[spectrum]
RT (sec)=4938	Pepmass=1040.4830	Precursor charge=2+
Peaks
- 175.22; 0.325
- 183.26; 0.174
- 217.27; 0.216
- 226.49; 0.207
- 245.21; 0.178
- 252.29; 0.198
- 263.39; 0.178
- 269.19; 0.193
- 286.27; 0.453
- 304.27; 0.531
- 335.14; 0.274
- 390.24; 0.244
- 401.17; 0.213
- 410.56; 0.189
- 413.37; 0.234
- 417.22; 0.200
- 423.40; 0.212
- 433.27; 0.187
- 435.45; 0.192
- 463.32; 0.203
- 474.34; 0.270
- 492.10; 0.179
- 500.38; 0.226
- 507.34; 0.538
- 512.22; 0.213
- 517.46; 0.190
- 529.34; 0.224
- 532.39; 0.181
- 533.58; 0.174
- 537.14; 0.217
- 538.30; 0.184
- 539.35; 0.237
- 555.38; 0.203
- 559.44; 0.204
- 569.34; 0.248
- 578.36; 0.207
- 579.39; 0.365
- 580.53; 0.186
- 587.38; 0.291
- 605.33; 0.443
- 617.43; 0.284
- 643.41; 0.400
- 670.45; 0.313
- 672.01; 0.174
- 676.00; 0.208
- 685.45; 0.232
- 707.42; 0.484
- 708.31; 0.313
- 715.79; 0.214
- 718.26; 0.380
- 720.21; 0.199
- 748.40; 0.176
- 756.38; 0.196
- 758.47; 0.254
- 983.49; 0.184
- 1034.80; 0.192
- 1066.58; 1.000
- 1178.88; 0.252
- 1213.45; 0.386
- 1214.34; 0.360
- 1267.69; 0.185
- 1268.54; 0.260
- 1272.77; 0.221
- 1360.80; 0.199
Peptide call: SSEMGLDFFPVYSITAC(cam)R, almost certain
Modifications: carbamidomethylation on C17
Molecular formula: C92H138N22O29S2
Mass error: +3.5 ppm
Matched intensity: 28%
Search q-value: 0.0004
Observed mass: 2078.951 Da
Peak assignments: 175.22 = y1, 335.14 = y2, 507.34 = y4, 707.42 = y6, 1066.58 = y9, 1360.80 = y11, 304.27 = b3, 492.10 = b5, 605.33 = b6, 720.21 = b7, 417.22 = b4-18, 587.38 = b6-18

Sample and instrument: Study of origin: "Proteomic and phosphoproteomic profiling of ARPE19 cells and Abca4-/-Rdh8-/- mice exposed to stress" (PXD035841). Species listed for the study: Homo sapiens and Mus musculus. Experimental condition: genotype: Abca4-/-Rdh8-/- double knockout; material: retina. Proteolysis was carried out with trypsin. Instrument used: Orbitrap Fusion Lumos. Fragmentation used: HCD. Fragment m/z values are accurate only to about 0.5.